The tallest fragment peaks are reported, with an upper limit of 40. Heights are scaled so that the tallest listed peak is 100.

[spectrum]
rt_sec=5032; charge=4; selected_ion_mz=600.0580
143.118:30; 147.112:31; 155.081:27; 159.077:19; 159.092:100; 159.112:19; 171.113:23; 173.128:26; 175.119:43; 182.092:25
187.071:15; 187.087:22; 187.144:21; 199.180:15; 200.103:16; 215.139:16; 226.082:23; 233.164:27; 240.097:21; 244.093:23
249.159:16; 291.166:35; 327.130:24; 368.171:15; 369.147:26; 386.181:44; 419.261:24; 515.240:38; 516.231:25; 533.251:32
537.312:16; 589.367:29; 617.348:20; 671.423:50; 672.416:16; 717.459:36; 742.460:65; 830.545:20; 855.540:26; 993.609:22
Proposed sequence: QAWFIENEEQEYIKAVKGSK [secure]
Theoretical neutral mass: 2396.2012 Da
Precursor mass error: +0.7 ppm
Share of listed intensity explained: 52%
Bond coverage: 10 of 19
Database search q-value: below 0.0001
Order taken from the database: Q1-A2, I5-E11, A15-V16, G18-S19
Peak annotations: internal AV-CO at 143.12, y1 at 147.11, imm(W) at 159.09, internal AV at 171.11, b2-H2O at 182.09, b2 at 200.10, internal EN-H2O at 226.08, internal EN at 244.09, y3 at 291.17, b3-H2O at 368.17, b3 at 386.18, y4 at 419.26, b4-H2O at 515.24, b4 at 533.25, y6 at 589.37, y11-NH3++ at 617.35, y7 at 717.46, y8 at 830.55, y9 at 993.61

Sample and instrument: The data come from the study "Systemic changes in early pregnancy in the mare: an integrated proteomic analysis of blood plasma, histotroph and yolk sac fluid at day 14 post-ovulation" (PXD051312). Origin (species): Equus caballus. Proteolytic enzyme: trypsin. Fragmentation: HCD.